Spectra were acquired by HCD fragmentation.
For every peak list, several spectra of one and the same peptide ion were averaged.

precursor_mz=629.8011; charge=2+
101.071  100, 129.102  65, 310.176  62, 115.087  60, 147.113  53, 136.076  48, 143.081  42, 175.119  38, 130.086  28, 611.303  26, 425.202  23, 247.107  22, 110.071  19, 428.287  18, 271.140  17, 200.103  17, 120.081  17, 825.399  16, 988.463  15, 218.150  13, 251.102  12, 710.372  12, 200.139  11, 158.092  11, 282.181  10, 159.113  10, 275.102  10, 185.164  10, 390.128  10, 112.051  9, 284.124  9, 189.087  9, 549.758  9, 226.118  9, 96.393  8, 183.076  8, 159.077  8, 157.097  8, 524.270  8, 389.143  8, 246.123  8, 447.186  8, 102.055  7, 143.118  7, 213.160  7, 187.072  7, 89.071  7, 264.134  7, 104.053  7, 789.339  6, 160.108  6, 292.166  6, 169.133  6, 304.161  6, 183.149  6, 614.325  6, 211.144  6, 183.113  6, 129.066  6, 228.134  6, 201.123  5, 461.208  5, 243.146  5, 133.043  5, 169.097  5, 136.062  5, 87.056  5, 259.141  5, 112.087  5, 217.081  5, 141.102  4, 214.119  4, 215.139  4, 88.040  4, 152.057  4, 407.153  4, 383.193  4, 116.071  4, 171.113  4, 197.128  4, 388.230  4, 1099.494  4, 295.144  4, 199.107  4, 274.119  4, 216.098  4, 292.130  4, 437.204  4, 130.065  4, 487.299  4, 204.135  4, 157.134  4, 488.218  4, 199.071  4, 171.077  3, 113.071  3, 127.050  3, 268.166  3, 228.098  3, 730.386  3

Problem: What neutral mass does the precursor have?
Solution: Result 1257.588 Da; calc: (m/z − 1.00728) × 2.

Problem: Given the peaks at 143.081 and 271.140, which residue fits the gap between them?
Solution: The peaks are 128.059 apart, matching glutamine (Q) with residue mass 128.059.

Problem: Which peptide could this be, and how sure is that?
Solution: AAQYDVSVDYK
Reliability: 0.99

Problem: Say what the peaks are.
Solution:
88.040,imm. D
101.071,imm. Q
115.087,a(2)+
129.102,y(1)-H2O+
130.086,y(1)-NH3+
136.076,imm. Y
143.081,b(2)+
147.113,y(1)+
243.146,a(3)+
271.140,b(3)+
292.166,y(2)-H2O+
310.176,y(2)+
407.153,int(QYD)
425.202,y(3)+
524.270,y(4)+
549.758,y(9)-H2O++
611.303,y(5)+
710.372,y(6)+
825.399,y(7)+
988.463,y(8)+
1099.494,y(9)-NH3+